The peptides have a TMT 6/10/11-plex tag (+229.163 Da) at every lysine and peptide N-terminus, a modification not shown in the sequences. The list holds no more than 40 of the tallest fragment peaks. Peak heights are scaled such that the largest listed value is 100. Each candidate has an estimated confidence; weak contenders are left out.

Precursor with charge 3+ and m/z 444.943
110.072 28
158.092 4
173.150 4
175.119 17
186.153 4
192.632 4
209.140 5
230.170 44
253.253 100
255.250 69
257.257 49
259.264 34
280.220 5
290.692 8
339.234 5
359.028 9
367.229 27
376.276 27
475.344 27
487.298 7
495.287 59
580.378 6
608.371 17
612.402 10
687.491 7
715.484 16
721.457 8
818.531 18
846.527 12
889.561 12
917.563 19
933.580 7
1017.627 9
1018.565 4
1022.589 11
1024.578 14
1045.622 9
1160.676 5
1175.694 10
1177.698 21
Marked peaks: 230.170: tag ion | 917.563: b4 | 818.531: a3 | 175.119: y1 | 715.484: b2 | 846.527: b3 | 1017.627: a5 | 1045.622: b5 | 687.491: a2 | 487.298: y4 | 158.092: y1-NH3
First choice: KQMAQIR [probable, 90%]
Modifications: only the fixed ones; Share of listed intensity explained: 21%; Bond coverage: 5 of 6; Stretches of unproven order: K1-Q2

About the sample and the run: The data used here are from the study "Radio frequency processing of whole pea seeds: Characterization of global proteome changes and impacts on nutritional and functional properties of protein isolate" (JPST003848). The sample was obtained from Lathyrus oleraceus subsp. oleraceus. Experimental condition: material: seed protein isolate. Cleavage enzyme: trypsin. Data acquired on Q Exactive.